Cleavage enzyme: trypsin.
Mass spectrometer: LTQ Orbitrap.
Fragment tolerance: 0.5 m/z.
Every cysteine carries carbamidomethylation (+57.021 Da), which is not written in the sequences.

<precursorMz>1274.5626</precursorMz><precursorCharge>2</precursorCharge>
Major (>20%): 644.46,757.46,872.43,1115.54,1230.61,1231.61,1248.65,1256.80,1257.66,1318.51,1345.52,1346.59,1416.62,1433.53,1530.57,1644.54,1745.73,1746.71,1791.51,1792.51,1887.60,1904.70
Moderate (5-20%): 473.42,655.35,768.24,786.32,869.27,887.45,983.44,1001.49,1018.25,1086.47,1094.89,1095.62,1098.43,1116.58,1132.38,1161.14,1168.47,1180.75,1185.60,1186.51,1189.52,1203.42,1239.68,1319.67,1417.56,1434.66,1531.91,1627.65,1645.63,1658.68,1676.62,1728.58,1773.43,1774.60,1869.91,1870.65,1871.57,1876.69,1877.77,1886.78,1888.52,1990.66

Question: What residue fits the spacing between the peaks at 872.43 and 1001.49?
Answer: Taking the difference yields 129.06, in agreement with glutamate (E), residue mass 129.04.

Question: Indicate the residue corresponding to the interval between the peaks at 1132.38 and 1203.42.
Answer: The spacing of 71.04 matches alanine (A), whose residue mass is 71.04.

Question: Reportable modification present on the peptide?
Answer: No, none to report.

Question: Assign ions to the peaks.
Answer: 473.42 (y4), 644.46 (y6 +GN), 757.46 (y7 +I), 872.43 (y8 +D), 1001.49 (y9 +E), 1115.54 (y10 +N), 1230.61 (y11 +D), 1345.52 (y12 +D), 1416.62 (y13 +A), 1530.57 (y14 +N), 1644.54 (y15 +N), 1745.73 (y16 +T), 1161.14 (y21 2+), 1189.52 (y22 2+ +G), 1018.25 (b10), 1132.38 (b11 +N), 1203.42 (b12 +A), 1318.51 (b13 +D), 1433.53 (b14 +D), 1676.62 (b16 +NE), 1791.51 (b17 +D), 1904.70 (b18 +I), 983.44 (y9-H2O), 1098.43 (y10-NH3), 1627.65 (y15-NH3), 655.35 (b7-NH3), 786.32 (b8-NH3), 887.45 (b9-NH3), 1186.51 (b12-NH3), 1658.68 (b16-H2O), 1774.60 (b17-NH3), 1886.78 (b18-H2O), 1887.60 (b18-NH3), 1876.69 (y17 or a18), 1116.58 (y10 iso1), 1231.61 (y11 iso1), 1319.67 (b13 iso1), 1346.59 (y12 iso1), 1417.56 (y13 iso1), 1434.66 (b14 iso1), 1645.63 (y15 iso1), 1746.71 (y16 iso1), 1792.51 (b17 iso1), 1888.52 (b18-NH3 iso1)

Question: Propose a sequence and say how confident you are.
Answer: LGGSENNMTNNADDNEDIGNLVNK, secure

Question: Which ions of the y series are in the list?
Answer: y4, y6, y7, y8, y9, y10, y11, y12, y13, y14, y15, y16, y21 and y22.

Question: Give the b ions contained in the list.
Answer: b10, b11, b12, b13, b14, b16, b17 and b18.

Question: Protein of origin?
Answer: Pre-rRNA-processing protein ESF1 (ESF1, Q06344), residues 592 to 615.